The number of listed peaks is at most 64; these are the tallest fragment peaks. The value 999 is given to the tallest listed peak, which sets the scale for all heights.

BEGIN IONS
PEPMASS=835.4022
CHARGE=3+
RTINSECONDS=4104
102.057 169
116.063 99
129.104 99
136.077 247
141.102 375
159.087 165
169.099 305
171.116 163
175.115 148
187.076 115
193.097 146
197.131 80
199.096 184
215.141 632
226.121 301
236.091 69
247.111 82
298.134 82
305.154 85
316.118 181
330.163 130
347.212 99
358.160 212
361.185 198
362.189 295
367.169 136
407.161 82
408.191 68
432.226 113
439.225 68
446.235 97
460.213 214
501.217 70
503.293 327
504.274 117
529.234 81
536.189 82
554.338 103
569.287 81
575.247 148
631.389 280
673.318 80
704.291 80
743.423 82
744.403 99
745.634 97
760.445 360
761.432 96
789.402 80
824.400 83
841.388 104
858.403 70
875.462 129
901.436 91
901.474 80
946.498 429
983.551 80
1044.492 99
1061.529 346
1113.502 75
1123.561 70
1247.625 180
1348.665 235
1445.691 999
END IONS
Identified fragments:
102.057 → a1
136.077 → imm. Y
141.102 → internal PA-CO
169.099 → internal PA
215.141 → a2
226.121 → internal PAG
316.118 → internal ADE
358.160 → internal DEL
407.161 → internal GYAD
503.293 → y5
575.247 → internal PAGYAD
631.389 → y6
760.445 → y7
875.462 → y8
946.498 → y9
1044.492 → y10-NH3
1061.529 → y10
1247.625 → y11
1348.665 → y12
1445.691 → y13
Sequences that fit:
1. ELPAGYADELPTWDADEKGVATR | 90%
Mods: none
Elemental formula: C110H166N28O39
Theoretical neutral mass: 2503.1867 Da
Error: -0.8 ppm
Share of listed intensity explained: 56%
Measured neutral mass: 2503.185 Da

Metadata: The sample under study is from Corynebacterium glutamicum ATCC 13032. The study examines how the soil bacterium Corynebacterium glutamicum adjusts its proteome to iron limitation during growth in glucose minimal medium. Wild-type cells were grown with regular (36 µM) or low (1 µM) iron in biological triplicates, with technical replicates, and harvested in late exponential phase. They were analysed by shotgun nanoLC-MS/MS and SWATH-MS quantification. The sample: strain: ATCC 13032; genotype: wild type; material: cells; medium: glucose minimal medium; time: late exponential phase; treatment: regular iron; dose: 36 µM iron. Digest: trypsin. Instrument | TripleTOF 6600.